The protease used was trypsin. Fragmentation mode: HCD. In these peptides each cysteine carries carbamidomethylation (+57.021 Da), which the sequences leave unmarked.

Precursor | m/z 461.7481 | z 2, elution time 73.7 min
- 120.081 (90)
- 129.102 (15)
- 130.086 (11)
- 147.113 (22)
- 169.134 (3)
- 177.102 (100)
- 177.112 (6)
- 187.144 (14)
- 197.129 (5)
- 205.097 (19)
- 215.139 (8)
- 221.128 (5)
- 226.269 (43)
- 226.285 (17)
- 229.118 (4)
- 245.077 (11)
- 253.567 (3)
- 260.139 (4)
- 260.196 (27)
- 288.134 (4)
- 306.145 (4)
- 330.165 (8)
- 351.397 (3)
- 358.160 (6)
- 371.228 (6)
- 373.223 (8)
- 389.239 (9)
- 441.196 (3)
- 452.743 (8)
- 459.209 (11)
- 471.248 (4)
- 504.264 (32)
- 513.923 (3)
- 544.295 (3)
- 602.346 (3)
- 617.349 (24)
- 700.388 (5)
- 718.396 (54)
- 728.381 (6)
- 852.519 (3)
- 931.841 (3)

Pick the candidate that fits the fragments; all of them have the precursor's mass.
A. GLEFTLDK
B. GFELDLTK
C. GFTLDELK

Choose C, GFTLDELK. b and y ion matches: 1 for A, 3 for B and 8 for C.

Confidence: very strong
Ions assigned: 177.102 a2 | 120.081 F immonium | 718.396 y6 | 504.264 y4 | 260.196 y2 | 617.349 y5 | 147.113 y1 | 205.097 b2 | 129.102 y1-H2O | 187.144 internal TL-CO | 130.086 y1-NH3 | 245.077 internal DE | 459.209 internal TLDE | 389.239 y3 | 330.165 internal TLD | 452.743 p-H2O++ | 215.139 internal TL | 371.228 y3-H2O | 358.160 internal LDE | 700.388 y6-H2O | 197.129 internal TL-H2O | 229.118 internal LD | 288.134 b3-H2O | 306.145 b3 | 471.248 internal LDEL